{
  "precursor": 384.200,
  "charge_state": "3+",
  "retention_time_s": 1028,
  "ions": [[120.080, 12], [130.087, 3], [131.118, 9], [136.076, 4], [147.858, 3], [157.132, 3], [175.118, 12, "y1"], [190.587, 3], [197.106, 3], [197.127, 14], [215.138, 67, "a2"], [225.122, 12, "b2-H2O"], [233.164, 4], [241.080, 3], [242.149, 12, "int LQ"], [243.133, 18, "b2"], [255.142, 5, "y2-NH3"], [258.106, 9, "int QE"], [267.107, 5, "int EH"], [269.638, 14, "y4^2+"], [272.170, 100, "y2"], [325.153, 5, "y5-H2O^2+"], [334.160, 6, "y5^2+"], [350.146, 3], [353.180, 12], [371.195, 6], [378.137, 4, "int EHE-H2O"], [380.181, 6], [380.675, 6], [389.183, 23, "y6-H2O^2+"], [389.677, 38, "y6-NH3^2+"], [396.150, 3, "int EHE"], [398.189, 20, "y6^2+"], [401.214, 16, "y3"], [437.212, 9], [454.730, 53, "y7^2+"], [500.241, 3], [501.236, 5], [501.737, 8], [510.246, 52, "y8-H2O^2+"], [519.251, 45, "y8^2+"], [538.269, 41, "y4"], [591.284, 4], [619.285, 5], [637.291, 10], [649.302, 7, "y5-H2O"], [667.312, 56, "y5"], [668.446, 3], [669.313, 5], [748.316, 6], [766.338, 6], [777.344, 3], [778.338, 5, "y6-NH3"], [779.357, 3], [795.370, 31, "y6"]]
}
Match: IELQEHEPR (confidence 0.99)
Chemical formula: C49H79N15O17
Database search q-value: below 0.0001
Source protein: Small RNA 2'-O-methyltransferase (henn-1, P34283)

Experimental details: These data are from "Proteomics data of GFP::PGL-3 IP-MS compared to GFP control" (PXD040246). Sample species: Caenorhabditis elegans. Sample conditions: material: embryos; treatment: heat stress (26 °C); extract: GFP-Trap immunoprecipitation. Digest: trypsin. Acquisition: HCD on Orbitrap Exploris 480.